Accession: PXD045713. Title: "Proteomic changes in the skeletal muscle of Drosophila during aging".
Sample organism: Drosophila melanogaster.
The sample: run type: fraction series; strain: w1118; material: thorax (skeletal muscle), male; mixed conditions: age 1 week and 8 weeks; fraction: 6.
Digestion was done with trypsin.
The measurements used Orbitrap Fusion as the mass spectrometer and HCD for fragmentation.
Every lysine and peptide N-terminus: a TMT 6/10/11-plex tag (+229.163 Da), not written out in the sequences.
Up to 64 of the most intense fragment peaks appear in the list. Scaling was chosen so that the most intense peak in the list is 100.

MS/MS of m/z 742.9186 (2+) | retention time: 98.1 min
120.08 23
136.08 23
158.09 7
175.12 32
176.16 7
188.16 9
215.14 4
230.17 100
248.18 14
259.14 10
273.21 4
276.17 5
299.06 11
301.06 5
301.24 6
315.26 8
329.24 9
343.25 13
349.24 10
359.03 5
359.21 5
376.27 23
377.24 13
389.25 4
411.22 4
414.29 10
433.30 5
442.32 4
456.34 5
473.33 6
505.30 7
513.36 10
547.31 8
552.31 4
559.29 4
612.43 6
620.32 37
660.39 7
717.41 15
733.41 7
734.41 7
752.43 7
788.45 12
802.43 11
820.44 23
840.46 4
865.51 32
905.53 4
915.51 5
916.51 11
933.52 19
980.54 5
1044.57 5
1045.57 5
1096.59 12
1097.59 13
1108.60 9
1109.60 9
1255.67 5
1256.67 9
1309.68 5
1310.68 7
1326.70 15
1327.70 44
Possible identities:
  FQDISLYITR - 99%
Precursor error: -0.8 ppm
Explained intensity: 57%
Backbone bonds with an ion: 9 of 9
Protein match: GH07914p (BG:DS00941.11, Q961T9)
Order taken from the database: none
Peak identities: F immonium = 120.08; Y immonium = 136.08; y1-NH3 = 158.09; y1 = 175.12; int. IT = 215.14; whole tag = 230.17; y2-NH3 = 259.14; y2 = 276.17; a1 = 349.24; b1 = 377.24; y3 = 389.25; b2 = 505.30; y4 = 552.31; b3 = 620.32; b4 = 733.41; y6 = 752.43; b5-H2O = 802.43; b5 = 820.44; y7 = 865.51; a6 = 905.53; b6-H2O = 915.51; b6 = 933.52; y8 = 980.54; b7 = 1096.59; b7 M+1 = 1097.59; y9 = 1108.60; y9 M+1 = 1109.60